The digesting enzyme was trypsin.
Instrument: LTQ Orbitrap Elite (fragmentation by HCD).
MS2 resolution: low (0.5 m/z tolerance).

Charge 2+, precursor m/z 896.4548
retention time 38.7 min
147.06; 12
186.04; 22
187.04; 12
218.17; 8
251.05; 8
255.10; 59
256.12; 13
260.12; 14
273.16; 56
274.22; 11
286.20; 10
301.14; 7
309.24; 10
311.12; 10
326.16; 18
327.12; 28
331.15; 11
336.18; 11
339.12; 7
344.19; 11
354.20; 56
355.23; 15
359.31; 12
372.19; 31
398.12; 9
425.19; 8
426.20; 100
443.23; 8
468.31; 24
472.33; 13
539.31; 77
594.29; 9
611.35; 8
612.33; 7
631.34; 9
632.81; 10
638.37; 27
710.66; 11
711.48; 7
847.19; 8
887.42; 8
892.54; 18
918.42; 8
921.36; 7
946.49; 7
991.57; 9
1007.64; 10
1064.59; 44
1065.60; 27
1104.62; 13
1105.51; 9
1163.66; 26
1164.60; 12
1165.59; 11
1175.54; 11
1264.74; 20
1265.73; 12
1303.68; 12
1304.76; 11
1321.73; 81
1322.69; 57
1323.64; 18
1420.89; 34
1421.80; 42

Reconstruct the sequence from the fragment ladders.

Precursor: m/z 896.4548; charge: 2+; neutral mass: 1790.895 Da.

The y series goes from the C-terminus, and its starting value is water plus a proton (19.018):
y1 147.06: +128.04 = K/Q
y2 218.17: +71.11 = A
y3 331.15: +112.98 = L/I
y4 468.31: +137.16 = H
y5 631.34: +163.03 = Y
y7 892.54: +261.20 = a gap that fits F + N, or M(+15.99) + N (order open)
y8 1007.64: +115.10 = D
y9 1064.59: +56.95 = G
y10 1163.66: +99.07 = V
y11 1264.74: +101.08 = T
y12 1321.73: +56.99 = G
y13 1420.89: +99.16 = V
The whole peptide (MH+) lies 371.01 above the last y ion, matching a gap, not read here

b series, read from the N-terminus, beginning at a proton (1.007):
b2 186.04: +185.03 = a gap that fits A + N, or G + K/Q (order open)
b3 273.16: +87.12 = S
b4 372.19: +99.03 = V

Reading, N- to C-terminus: {185.03}SVVGTVGD{261.20}YHLA(K/Q) (unresolved stretches are given as masses). Leu and Ile weigh the same, so both are written L.

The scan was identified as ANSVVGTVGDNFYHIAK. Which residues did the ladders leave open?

185.03: AN, 185.080 by calculation
261.20: NF, 261.111 by calculation
The whole peptide comes to 1790.895 Da, against 1790.895 measured.

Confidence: 99%
Peak assignments: y1 (147.06) | b2 (186.04) | y2 (218.17) | b3-H2O (255.10) | b3 (273.16) | y3 (331.15) | a4 (344.19) | b4-H2O (354.20) | b4 (372.19) | a5 (443.23) | y4 (468.31) | b7-H2O (611.35) | y5 (631.34) | y11++ (632.81) | precursor-H2O++ (887.42) | y7 (892.54) | y8 (1007.64) | y9 (1064.59) | y9 M+1 (1065.60) | y10 (1163.66) | y10 M+1 (1164.60) | y11 (1264.74) | y11 M+1 (1265.73) | y12-H2O (1303.68) | y12-H2O M+1 (1304.76) | y12 (1321.73) | y12 M+1 (1322.69) | y13 (1420.89)